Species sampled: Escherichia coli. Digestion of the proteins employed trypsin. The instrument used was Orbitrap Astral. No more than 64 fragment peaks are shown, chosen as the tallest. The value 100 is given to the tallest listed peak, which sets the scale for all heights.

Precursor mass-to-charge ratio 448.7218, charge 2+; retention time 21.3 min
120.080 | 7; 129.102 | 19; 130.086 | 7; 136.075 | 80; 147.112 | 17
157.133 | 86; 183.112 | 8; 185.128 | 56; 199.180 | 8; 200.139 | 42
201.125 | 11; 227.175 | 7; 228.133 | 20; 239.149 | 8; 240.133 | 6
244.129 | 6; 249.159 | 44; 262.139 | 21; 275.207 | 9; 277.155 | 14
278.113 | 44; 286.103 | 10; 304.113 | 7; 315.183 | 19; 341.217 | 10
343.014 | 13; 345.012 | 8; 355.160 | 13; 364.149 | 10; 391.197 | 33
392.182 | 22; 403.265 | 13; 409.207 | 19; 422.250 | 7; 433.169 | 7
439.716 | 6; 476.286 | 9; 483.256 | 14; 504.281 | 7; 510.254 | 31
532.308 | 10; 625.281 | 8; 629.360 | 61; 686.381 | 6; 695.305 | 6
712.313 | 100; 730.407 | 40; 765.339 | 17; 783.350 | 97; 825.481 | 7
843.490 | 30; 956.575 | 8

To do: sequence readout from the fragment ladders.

Precursor record: m/z 448.7218 | charge 2+ | neutral mass 895.429 Da.

Reading the y ions from the C-terminus, with water plus a proton (19.018) as the start:
y1 147.112: +128.094 = K
y2 262.139: +115.027 = D
y3 409.207: +147.068 = F
y4 510.254: +101.047 = T
y5 625.281: +115.027 = D
y6 712.313: +87.032 = S
y7 783.350: +71.037 = A
What remains between the final y ion and the whole peptide (MH+)? 113.09 = L/I

Result: IASDTFDK, 895.429 Da (calculated). The ladders do not distinguish L from I.

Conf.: very strong, 99%
Assignments:
147.112 → y1
262.139 → y2
409.207 → y3
510.254 → y4
625.281 → y5
712.313 → y6
783.350 → y7
392.182 → y7^2+
185.128 → b2
129.102 → y1-H2O
130.086 → y1-NH3
244.129 → y2-H2O
391.197 → y3-H2O
765.339 → y7-H2O
157.133 → a2
439.716 → prec-H2O^2+
286.103 → int(SDT-H2O)
304.113 → int(SDT)
364.149 → int(DTF)
120.080 → imm F